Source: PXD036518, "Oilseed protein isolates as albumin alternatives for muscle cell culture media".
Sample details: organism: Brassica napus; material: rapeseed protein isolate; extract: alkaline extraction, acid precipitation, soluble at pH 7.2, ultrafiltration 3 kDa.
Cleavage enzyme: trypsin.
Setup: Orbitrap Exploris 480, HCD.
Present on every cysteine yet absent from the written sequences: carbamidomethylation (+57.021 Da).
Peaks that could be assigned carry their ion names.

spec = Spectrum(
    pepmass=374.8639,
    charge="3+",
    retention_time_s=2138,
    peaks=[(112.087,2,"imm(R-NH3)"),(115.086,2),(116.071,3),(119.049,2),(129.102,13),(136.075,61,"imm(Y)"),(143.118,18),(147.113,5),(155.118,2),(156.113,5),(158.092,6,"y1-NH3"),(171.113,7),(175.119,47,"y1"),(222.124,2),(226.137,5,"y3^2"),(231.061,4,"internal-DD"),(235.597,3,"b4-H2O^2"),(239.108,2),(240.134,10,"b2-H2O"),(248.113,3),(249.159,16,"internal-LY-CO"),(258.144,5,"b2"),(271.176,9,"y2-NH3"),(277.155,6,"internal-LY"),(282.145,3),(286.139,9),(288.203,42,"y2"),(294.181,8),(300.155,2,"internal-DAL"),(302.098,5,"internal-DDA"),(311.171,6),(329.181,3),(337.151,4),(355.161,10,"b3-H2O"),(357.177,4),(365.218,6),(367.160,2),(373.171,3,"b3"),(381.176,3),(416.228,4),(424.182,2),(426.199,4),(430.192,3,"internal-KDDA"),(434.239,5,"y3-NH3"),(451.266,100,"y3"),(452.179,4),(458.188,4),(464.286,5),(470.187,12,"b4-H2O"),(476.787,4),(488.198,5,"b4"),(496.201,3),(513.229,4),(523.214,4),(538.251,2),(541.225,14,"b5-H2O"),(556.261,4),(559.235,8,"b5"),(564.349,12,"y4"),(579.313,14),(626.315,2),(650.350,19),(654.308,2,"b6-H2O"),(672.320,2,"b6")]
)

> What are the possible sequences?
EKDDALYLR - very high

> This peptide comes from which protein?
(rape) hypothetical protein (DARMORV10_A01P16470.1, A0A816XR37, Brassica napus), residues 115 to 123 (not unique: other genes encoding it, 1).

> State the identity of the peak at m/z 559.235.
m/z 559.235 corresponds to b5, i.e. the first 5 residues (EKDDA), charge 1+.

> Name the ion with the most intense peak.
What appears at m/z 451.266 is y3, namely the last 3 residues (YLR), charge 1+.